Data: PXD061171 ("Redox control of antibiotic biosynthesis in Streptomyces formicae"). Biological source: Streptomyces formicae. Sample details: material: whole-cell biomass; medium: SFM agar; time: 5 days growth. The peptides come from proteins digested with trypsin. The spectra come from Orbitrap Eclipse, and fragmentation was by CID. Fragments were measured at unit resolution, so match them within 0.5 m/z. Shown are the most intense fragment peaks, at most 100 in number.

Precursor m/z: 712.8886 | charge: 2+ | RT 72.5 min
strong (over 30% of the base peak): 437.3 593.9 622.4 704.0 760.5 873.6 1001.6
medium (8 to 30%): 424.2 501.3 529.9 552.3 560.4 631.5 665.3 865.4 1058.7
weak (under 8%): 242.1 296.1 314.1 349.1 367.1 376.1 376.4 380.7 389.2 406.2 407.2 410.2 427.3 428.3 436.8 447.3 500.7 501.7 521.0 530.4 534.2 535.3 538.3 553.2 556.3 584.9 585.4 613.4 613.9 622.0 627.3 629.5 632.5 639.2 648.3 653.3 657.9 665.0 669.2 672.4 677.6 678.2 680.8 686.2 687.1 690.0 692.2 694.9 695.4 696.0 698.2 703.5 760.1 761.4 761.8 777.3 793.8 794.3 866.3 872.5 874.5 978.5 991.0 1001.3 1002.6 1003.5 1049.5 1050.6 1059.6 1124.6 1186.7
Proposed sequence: [TMTpro]-AAIAELQGQGY
Assignment confidence: 99%
Modifications: a TMTpro tag on the N-terminus | Chemical formula: C57[13C]7H102N14[15N]2O20 | Mass error: -0.4 ppm | Matched intensity: 52% | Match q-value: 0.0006 | Source protein: Isocitrate dehydrogenase [NADP] (KY5_1371c, A0A291Q3V9) | Protein positions: 95-105
Peak identities: 367.1 [y3]; 406.2 [y4-H2O]; 407.2 [y4-NH3]; 424.2 [y4]; 447.3 [b2]; 535.3 [y5-NH3]; 552.3 [y5]; 553.2 [y5 M+1]; 560.4 [b3]; 613.4 [b4-H2O]; 631.5 [b4]; 632.5 [b4 M+1]; 665.3 [y6]; 704.0 [p-H2O^2]; 760.5 [b5]; 761.4 [b5 M+1]; 794.3 [y7]; 865.4 [y8]; 866.3 [y8 M+1]; 873.6 [b6]; 874.5 [b6 M+1]; 978.5 [y9]; 1001.6 [b7]; 1002.6 [b7 M+1]; 1049.5 [y10]; 1050.6 [y10 M+1]; 1058.7 [b8]; 1059.6 [b8 M+1]